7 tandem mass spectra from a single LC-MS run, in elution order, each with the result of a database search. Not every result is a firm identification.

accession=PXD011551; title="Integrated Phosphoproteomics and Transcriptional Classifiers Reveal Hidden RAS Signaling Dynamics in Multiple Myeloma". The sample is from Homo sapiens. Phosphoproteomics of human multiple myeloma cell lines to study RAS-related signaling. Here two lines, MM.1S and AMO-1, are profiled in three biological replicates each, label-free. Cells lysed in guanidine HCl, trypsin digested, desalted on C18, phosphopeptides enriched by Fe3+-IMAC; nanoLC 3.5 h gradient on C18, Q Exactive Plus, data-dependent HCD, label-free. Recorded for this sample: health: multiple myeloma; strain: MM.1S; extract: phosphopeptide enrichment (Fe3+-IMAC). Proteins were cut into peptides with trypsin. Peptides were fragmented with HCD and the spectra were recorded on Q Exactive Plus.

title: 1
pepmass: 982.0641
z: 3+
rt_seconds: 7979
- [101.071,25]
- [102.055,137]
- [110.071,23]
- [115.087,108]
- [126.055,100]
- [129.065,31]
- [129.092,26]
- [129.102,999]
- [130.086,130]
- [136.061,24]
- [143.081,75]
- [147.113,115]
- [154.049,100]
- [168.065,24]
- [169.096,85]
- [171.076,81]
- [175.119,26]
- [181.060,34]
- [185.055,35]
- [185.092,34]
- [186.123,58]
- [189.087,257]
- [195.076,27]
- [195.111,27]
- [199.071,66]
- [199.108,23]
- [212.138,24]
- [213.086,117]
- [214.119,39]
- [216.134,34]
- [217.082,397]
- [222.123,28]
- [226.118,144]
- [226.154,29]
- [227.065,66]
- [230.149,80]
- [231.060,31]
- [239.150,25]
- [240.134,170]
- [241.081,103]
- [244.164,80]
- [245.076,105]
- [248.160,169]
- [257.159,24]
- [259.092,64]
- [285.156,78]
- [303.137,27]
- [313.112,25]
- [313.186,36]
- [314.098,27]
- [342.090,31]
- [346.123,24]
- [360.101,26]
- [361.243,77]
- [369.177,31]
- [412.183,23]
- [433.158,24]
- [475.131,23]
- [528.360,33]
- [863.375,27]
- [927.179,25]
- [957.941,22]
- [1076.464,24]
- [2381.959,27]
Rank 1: SETDENSGKQPSKLDEDDS(ph)C(cam)S(ph)LLTK at M+1 40% / SETDENSGKQPS(ph)KLDEDDS(ph)C(cam)SLLTK at M+1 20% / SETDENSGKQPS(ph)KLDEDDSC(cam)S(ph)LLTK at M+1 15% / anything else 25%
Precursor neutral mass: 2943.170 Da (M+1 peak)
Fragment annotation (top candidate):
imm Q 101.071
imm E 102.055
y1-H2O 129.102
y1-NH3 130.086
y1 147.113
a2 189.087
b2-H2O 199.071
b2 217.082
y2-H2O 230.149
y2 248.160
int. PSK 313.186
int. DED-H2O 342.090
int. ETD 346.123
int. DED 360.101
y3 361.243
b4 433.158
int. DEDD 475.131
b10 1076.464
y20 2381.959

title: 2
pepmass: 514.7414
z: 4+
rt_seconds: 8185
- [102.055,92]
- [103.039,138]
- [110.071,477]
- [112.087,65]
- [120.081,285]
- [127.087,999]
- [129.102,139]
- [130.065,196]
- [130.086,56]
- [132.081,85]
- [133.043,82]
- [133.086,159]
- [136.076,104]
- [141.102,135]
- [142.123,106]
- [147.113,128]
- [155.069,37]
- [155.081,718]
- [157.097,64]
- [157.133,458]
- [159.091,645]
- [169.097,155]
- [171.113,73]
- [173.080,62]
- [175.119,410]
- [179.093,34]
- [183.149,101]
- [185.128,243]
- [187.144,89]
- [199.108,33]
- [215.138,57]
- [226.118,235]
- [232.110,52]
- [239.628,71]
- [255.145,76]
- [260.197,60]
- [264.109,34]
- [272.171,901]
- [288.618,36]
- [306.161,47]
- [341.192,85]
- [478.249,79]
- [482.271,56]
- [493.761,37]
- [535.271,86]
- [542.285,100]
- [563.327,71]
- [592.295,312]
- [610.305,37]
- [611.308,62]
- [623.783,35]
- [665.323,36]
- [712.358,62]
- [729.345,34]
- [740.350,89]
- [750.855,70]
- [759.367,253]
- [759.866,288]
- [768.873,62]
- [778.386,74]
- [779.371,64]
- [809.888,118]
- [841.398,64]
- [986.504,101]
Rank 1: GPALTPIRDEEWGGHS(ph)PR at M+1 80% / anything else 20%
Precursor neutral mass: 2054.936 Da (M+1 peak)
Fragment annotation:
imm E 102.055
imm H 110.071
imm R-NH3 112.087
a2 127.087
int. PA-CO 141.102
b2 155.081
int. AL-CO 157.133
imm W 159.091
int. PA 169.097
int. TP-CO 171.113
y1 175.119
int. AL 185.128
int. LT-CO 187.144
int. TP 199.108
int. LT 215.138
b3 226.118
y4-H3PO4^2 239.628
y2-NH3 255.145
y2 272.171
y4^2 288.618
y3-H3PO4 341.192
y4-H3PO4 478.249
int. PIRD 482.271
y5-H3PO4 535.271
y6-H3PO4 592.295
y13-H3PO4^2 759.367
y13-H3PO4^2 13C 759.866
y14-H3PO4^2 809.888

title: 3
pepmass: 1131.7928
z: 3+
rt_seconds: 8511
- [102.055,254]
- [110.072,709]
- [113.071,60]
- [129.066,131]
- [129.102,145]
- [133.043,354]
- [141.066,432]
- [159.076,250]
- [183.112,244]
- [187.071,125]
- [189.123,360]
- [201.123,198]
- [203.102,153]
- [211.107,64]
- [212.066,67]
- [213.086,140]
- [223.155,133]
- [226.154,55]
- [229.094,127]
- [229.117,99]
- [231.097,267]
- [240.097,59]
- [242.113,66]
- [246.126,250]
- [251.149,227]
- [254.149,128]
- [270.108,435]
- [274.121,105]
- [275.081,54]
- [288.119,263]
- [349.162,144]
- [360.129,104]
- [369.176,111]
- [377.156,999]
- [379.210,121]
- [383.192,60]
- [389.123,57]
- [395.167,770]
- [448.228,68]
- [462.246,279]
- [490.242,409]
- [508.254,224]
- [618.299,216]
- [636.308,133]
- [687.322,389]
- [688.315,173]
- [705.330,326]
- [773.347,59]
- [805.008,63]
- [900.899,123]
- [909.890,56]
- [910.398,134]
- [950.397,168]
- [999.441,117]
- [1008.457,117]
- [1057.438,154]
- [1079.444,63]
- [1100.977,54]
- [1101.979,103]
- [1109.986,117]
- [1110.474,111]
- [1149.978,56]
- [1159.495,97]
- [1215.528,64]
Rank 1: EQHLQS(ph)PKEC(cam)RTSASDVDADNNC(cam)LGT(ph)EVA at M+2 25% / EQHLQS(ph)PKEC(cam)RTSAS(ph)DVDADNNC(cam)LGTEVA at M+2 20% / EQHLQS(ph)PKEC(cam)RTS(ph)ASDVDADNNC(cam)LGTEVA at M+2 15% / EQHLQS(ph)PKEC(cam)RT(ph)SASDVDADNNC(cam)LGTEVA at M+2 5% / anything else 35%
Precursor neutral mass: 3392.357 Da (M+2 peak)
Fragment annotation (top candidate):
a1 102.055
imm H 110.072
imm C(cam) 133.043
int. SA-H2O 141.066
int. SA 159.076
int. DA 187.071
y2 189.123
int. EV-CO 201.123
int. EV-H2O 211.107
int. HL-CO 223.155
int. PK 226.154
int. NN 229.094
int. EV 229.117
b2-H2O 240.097
int. C(cam)L-CO 246.126
int. HL 251.149
int. C(cam)L 274.121
int. NC(cam) 275.081
b3-H2O 377.156
int. QHL 379.210
int. NNC(cam) 389.123
b3 395.167
b4-H2O 490.242
b4 508.254
b5-H2O 618.299
b5 636.308
b6-H3PO4 705.330
b15^2 910.398
b19^2 1110.474

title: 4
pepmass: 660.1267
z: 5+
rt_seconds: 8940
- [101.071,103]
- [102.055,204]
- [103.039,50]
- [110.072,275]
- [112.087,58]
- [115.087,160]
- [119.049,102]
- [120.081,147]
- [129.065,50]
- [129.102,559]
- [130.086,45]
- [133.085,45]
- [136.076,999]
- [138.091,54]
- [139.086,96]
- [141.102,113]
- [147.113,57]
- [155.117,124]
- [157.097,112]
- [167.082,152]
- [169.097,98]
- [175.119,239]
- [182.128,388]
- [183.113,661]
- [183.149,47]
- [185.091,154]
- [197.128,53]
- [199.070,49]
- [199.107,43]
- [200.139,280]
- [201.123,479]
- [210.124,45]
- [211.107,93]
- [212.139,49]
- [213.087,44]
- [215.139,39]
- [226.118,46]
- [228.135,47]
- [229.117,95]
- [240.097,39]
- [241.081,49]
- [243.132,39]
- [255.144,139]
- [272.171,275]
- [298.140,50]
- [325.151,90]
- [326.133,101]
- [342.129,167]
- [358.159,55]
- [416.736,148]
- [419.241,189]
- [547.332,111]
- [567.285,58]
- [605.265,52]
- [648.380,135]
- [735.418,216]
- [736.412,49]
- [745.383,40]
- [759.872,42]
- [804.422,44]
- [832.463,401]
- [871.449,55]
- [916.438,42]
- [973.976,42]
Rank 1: QVDLESNPQNRS(ph)PESRPSVVYPSTKFPR at M+2 40% / QVDLES(ph)NPQNRSPESRPSVVYPSTKFPR at M+2 30% / QVDLESNPQNRSPES(ph)RPSVVYPSTKFPR at M+2 10% / QVDLESNPQNRSPESRPS(ph)VVYPSTKFPR at M+2 5% / anything else 15%
Protein: Probable helicase with zinc finger domain (HELZ, P42694) | Location: 1306-1333 | Precursor neutral mass: 3295.597 Da (M+2 peak)
Fragment annotation (top candidate):
a1 101.071
imm E 102.055
imm R-NH3 112.087
imm F 120.081
imm Y 136.076
int. PS-CO 157.097
int. PS-H2O 167.082
y1 175.119
int. PS 185.091
a2 200.139
int. DL-CO 201.123
y3^2 210.124
b2-NH3 211.107
int. LE-CO 215.139
int. PQ 226.118
b2 228.135
int. DL 229.117
int. LE 243.132
y2-NH3 255.144
y2 272.171
b3-H2O 325.151
b3-NH3 326.133
int. DLE 358.159
y7^2 416.736
y3 419.241
y4 547.332
b5-H2O 567.285
y5 648.380
y6 735.418
y7 832.463

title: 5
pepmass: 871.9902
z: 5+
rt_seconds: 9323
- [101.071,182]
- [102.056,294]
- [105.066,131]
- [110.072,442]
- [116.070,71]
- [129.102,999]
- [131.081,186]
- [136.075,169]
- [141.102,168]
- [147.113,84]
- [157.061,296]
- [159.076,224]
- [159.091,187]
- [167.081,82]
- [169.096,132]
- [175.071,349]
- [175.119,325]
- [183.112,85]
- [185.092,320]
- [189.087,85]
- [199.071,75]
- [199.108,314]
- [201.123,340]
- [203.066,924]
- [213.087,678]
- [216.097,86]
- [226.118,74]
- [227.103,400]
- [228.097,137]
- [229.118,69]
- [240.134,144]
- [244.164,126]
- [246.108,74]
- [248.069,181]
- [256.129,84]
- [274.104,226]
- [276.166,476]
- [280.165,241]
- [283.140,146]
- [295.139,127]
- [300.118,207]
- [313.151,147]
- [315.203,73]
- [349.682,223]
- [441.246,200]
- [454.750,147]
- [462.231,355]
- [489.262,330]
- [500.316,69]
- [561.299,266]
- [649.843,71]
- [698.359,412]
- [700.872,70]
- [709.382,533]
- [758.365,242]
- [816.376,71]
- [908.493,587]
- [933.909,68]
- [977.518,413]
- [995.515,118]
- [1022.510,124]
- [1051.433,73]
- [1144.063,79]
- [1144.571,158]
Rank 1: SDAPDSTGDQPGLHQDNSSNGKSEWLDPSQKS(ph)PLHVGETR at M+2 75% / SDAPDSTGDQPGLHQDNSSN(deam)GKSEWLDPS(ph)QKSPLHVGETR at M+1 10% / anything else 15%
Protein: Transcription intermediary factor 1-alpha (TRIM24, O15164) | Location: 780-819 | Precursor neutral mass: 4354.915 Da (M+2 peak)
Fragment annotation (top candidate):
imm Q 101.071
imm E 102.056
imm H 110.072
int. TG-CO 131.081
int. AP-CO 141.102
int. TG 159.076
imm W 159.091
int. PS-H2O 167.081
int. AP 169.096
a2 175.071
y1 175.119
int. PS 185.092
int. ST 189.087
int. LD-CO 201.123
b2 203.066
int. PD 213.087
int. SQ 216.097
int. QP 226.118
int. LD 229.118
a3 246.108
b3 274.104
y2 276.166
int. QPG 283.140
int. PSQ-H2O 295.139
int. PDS 300.118
int. PSQ 313.151
y6^2 349.682
int. PSQK 441.246
y8^2 454.750
y4 462.231
y9-H3PO4^2 489.262
y5 561.299
y6 698.359
y13-H3PO4^2 709.382
y13^2 758.365
y8 908.493
y9-H3PO4 977.518

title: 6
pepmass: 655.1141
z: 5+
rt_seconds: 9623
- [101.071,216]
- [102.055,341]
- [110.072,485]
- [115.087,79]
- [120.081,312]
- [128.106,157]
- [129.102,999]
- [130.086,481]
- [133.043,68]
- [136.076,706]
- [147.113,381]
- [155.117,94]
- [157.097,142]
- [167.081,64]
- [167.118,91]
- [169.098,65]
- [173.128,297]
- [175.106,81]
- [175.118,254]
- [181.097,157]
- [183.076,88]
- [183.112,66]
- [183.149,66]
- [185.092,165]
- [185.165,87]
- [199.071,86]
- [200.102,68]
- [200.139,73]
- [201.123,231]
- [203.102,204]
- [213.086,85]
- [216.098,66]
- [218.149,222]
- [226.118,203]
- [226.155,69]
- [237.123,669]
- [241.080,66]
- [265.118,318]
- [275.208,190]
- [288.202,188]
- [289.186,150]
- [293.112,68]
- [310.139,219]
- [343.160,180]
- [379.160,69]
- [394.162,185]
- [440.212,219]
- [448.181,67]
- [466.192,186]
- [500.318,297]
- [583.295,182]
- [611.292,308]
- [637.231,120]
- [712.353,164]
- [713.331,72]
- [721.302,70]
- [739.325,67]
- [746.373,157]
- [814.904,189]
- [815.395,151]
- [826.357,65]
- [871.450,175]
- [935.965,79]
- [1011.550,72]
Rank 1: TTGT(ph)PPDSSLVTYELHSRPEQDKFSQAAK at M+1 75% / TTGTPPDS(ph)SLVTYELHSRPEQDKFSQAAK at M+1 5% / anything else 20%
Precursor neutral mass: 3270.534 Da (M+1 peak)
Fragment annotation (top candidate):
imm Q 101.071
imm E 102.055
imm H 110.072
imm F 120.081
y1-H2O 129.102
y1-NH3 130.086
imm Y 136.076
y1 147.113
a2 175.106
b2-H2O 185.092
y2-H2O 200.139
y2-NH3 201.123
b2 203.102
y2 218.149
y3 289.186
int. PPD 310.139
b4-H3PO4 343.160
int. TYE 394.162
b5-H3PO4 440.212
y18^3 712.353
b8-H3PO4 739.325
y13^2 746.373
y14^2 814.904
b9-H3PO4 826.357
y15^2 871.450
y16^2 935.965

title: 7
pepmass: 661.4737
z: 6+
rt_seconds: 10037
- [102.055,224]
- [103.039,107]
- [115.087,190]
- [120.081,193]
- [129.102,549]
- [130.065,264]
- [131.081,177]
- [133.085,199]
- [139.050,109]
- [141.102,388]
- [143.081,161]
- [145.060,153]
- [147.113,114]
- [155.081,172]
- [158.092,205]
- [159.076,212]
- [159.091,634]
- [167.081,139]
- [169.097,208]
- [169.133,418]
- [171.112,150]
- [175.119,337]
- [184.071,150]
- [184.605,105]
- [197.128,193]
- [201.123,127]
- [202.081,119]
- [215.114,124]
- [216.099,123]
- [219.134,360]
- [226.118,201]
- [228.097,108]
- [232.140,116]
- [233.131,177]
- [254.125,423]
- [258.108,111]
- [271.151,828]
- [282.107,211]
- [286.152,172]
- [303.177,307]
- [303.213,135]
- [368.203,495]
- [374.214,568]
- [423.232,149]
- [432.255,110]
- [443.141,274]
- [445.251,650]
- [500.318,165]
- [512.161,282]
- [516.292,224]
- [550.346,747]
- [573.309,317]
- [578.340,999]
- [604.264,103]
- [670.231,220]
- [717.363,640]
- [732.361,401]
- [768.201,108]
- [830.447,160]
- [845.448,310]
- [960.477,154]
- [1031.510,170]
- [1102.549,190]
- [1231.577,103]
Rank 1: NRPPLPAGT(ph)NSKGPPDFSSDEEREPT(ph)PVLGSGAAAAGR at M+1 20% / NRPPLPAGT(ph)NS(ph)KGPPDFSSDEEREPTPVLGSGAAAAGR at M+1 15% / NRPPLPAGTNS(ph)KGPPDFSSDEEREPT(ph)PVLGSGAAAAGR at M+1 15% / NRPPLPAGT(ph)NSKGPPDFSS(ph)DEEREPTPVLGSGAAAAGR at M+1 10% / anything else 40%
Precursor neutral mass: 3962.799 Da (M+1 peak)
Fragment annotation (top candidate):
imm E 102.055
int. AA-CO 115.087
imm F 120.081
int. PA-CO 141.102
int. AA 143.081
int. GS 145.060
int. GP 155.081
y1-NH3 158.092
int. PA 169.097
int. PV-CO 169.133
int. LG 171.112
y1 175.119
int. NS-H2O 184.071
b3^2 184.605
int. PV 197.128
int. NS 202.081
y2-NH3 215.114
int. SGA 216.099
int. PAG 226.118
y2 232.140
b4^2 233.131
b2-NH3 254.125
b2 271.151
y3-NH3 286.152
y3 303.177
b3 368.203
y4 374.214
y5 445.251
y6 516.292
a5 550.346
y7 573.309
b5 578.340
y9 717.363
y10 830.447